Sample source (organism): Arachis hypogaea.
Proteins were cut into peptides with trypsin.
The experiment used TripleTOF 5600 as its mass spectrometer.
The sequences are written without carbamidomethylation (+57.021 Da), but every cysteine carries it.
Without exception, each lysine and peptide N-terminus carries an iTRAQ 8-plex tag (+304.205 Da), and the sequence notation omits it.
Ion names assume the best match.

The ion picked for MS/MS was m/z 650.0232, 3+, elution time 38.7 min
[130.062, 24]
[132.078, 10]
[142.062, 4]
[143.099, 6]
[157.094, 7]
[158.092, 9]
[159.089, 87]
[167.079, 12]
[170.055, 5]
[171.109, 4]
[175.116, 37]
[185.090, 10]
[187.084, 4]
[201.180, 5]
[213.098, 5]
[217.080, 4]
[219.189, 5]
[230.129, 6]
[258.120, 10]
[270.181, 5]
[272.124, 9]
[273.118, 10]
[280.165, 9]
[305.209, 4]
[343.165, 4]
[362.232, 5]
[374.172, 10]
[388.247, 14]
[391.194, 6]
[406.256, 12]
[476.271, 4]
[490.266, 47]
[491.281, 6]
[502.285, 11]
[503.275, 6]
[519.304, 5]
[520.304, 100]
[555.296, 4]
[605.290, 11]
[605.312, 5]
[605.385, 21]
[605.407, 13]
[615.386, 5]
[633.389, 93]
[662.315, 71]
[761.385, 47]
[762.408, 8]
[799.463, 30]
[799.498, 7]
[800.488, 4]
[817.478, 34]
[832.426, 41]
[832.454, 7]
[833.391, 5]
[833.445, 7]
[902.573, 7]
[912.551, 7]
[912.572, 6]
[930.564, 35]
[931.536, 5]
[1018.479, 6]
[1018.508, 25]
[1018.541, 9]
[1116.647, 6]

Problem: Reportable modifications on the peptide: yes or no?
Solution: Negative.

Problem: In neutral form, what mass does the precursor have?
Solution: Multiplying (m/z − 1.00728) by 3 gives a neutral mass of 1947.048 Da.

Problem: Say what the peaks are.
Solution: 175.116: y1 +R, 391.194: y3 +TD, 490.266: y4 +V, 605.290: y5 +D, 662.315: y6 +G, 761.385: y7 +V, 832.426: y8 +A, 1018.508: y9 +W, 406.256: b1 +T, 520.304: b2 +N, 633.389: b3 +I, 817.478: b5 +PS, 930.564: b6 +I, 1116.647: b7 +W, 158.092: y1-NH3, 273.118: y2-NH3, 374.172: y3-NH3, 502.285: b2-H2O, 503.275: b2-NH3, 615.386: b3-H2O, 799.463: b5-H2O, 912.551: b6-H2O, 605.385: a3, 902.573: a6, 272.124: int(VGD), 343.165: int(AVGD), 555.296: int(PSIWA), 159.089: imm W

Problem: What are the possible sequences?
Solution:
#1 TNIPSIWAVGDVTDR (confident, 99%)

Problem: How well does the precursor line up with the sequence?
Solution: A theoretical m/z of 650.0196 puts the error at +5.6 ppm.

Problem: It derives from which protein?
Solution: Glutathione reductase (Ahy_A05g021745, A0A445CYF4), residues 333 to 347; it is shared, with other genes numbering 1.